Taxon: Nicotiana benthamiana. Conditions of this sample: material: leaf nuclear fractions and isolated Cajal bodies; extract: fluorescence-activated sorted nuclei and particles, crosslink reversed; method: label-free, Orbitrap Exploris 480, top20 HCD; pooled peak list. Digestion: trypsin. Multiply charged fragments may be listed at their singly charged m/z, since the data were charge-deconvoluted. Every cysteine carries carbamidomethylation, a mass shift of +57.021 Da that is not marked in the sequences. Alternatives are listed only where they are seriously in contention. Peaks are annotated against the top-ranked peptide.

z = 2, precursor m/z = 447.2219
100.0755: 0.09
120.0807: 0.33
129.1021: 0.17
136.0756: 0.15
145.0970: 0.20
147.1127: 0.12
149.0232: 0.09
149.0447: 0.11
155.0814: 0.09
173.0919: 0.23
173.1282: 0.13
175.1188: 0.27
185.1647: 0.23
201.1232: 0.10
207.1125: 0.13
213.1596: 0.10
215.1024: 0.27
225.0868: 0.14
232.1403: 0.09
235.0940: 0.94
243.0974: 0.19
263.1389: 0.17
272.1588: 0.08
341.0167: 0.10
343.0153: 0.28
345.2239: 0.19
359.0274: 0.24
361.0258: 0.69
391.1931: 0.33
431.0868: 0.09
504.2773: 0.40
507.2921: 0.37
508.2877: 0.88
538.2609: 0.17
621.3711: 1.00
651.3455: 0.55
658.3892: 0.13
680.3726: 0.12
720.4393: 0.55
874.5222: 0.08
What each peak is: y1 +R at 175.1188; y3 +SE at 391.1931; y4 +L at 504.2773; y5 +F at 651.3455; b2 +[Delta:H(2)C(2)]-ES at 243.0974; b2-H2O at 225.0868; a2 at 215.1024; Imm-F at 120.0807
Matches: {"[Delta:H(2)C(2)]-ESFLSER": 0.65}
Precursor neutral mass: 892.429 Da